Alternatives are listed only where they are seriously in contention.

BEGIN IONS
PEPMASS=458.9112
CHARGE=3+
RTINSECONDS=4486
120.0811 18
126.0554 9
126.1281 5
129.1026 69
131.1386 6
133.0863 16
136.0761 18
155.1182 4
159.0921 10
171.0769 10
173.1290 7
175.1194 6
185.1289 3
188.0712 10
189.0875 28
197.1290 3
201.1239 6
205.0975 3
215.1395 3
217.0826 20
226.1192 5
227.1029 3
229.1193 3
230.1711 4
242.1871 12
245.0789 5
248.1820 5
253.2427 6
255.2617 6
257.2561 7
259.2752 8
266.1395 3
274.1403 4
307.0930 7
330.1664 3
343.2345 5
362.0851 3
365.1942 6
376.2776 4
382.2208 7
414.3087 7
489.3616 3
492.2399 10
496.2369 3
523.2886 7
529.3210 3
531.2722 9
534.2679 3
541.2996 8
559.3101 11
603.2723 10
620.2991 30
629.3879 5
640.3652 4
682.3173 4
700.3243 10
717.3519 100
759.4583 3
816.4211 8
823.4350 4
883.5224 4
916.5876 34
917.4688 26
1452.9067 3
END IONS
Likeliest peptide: SELKTVPQRMW 99%
Chemical formula: C61H99N17O17S; Mass error: -0.6 ppm; Protein: Bifunctional apoptosis regulator (BFAR, Q9NZS9); Precursor neutral mass: 1373.712 Da; Residues whose order the peaks leave open: S1-E2, R9-M10
Fragment assignments: imm. W (159.09), TV-28 internal (173.13), a2 (189.09), VP internal (197.13), TV internal (201.12), y1 (205.10), b2 (217.08), PQ internal (226.12), LK internal (242.19), b3 (330.17), LKT internal (343.23), PQR internal (382.22), y3 (492.24), y8^2+ (523.29), b5-18 (541.30), b5 (559.31), y4-17 (603.27), y4 (620.30), b6-18 (640.37), y5-17 (700.32), y5 (717.35), y6 (816.42), y7 (917.47)

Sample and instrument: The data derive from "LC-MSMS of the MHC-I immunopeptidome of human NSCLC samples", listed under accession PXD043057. The sample was sourced from Homo sapiens. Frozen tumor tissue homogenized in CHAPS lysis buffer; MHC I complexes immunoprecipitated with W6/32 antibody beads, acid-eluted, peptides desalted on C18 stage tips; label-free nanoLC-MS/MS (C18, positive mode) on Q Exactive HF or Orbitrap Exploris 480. Experimental condition: material: lung tumor tissue; clinical group: non-small cell lung carcinoma; extract: MHC class I immunoprecipitation (W6/32), eluted peptides. There was no protease digestion in this experiment.